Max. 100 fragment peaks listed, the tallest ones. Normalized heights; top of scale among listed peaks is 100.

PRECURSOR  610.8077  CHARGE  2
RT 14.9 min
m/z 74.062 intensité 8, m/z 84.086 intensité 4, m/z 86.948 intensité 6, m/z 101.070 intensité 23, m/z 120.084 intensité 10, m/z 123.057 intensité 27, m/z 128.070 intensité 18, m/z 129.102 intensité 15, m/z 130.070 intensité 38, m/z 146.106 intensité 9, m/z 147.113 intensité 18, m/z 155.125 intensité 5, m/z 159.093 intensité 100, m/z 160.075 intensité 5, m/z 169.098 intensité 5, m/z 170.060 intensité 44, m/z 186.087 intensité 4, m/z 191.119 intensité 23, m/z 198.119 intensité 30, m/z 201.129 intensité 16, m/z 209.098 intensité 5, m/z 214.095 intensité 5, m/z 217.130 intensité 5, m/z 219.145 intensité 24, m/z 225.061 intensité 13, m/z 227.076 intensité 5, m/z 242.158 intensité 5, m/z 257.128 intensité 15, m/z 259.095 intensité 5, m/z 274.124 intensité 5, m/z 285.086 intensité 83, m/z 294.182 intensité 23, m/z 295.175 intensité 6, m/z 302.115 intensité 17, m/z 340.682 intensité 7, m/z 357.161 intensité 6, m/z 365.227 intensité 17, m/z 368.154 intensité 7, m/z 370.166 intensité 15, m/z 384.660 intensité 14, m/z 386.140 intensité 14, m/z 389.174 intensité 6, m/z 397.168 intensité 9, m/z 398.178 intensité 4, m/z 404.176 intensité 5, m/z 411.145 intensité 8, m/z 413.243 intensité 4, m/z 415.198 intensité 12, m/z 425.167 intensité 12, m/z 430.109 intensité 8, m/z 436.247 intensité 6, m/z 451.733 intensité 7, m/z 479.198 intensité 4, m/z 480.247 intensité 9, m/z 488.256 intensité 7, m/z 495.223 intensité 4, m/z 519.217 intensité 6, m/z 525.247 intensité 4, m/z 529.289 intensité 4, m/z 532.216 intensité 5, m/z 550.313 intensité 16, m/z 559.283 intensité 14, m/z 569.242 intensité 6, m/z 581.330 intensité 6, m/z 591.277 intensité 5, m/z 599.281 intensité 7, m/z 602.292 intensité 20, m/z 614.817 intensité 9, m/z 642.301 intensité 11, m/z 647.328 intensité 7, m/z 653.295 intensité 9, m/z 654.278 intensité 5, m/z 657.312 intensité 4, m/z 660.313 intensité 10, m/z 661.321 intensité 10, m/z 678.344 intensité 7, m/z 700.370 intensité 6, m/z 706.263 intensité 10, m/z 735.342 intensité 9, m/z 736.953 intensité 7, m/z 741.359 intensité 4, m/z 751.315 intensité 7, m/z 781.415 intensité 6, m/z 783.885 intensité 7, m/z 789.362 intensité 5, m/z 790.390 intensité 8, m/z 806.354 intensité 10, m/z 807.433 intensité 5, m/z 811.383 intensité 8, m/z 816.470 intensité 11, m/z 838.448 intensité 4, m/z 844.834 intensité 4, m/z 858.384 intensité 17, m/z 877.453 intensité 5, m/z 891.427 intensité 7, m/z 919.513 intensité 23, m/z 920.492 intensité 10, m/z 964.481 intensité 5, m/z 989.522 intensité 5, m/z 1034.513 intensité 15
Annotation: 147.11 [y1], 294.18 [y2], 365.23 [y3], 436.25 [y4], 550.31 [y5], 678.34 [y6], 919.51 [y8], 1034.51 [y9], 302.12 [b2], 415.20 [b3], 129.10 [y1-H2O], 661.32 [y6-NH3], 789.36 [y7-NH3], 451.73 [y8-NH3^2], 525.25 [b4-H2O], 653.30 [b5-H2O], 654.28 [b5-NH3], 274.12 [a2], 602.29 [prec-NH3^2], 257.13 [int NAA], 101.07 [imm. Q], 120.08 [imm. F], 159.09 [imm. W]
Call: WDLQQNAAFK
Match probability: 99%
Chemical formula: C56H81N15O16; Theoretical neutral mass: 1219.5986 Da; Precursor mass error: +1.9 ppm; Intensity explained: 33%; Neutral mass: 1219.601 Da; Specificity: one end was not made by the enzyme; Residues whose order the peaks leave open: none

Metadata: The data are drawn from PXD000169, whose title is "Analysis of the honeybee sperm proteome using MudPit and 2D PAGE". The sample analysed here came from Apis mellifera. Experimental condition: material: sperm; time: adult male, 2-3 weeks after emergence; method: MudPIT, strong cation exchange then C18, Agilent QTOF. The peptides result from digestion with trypsin.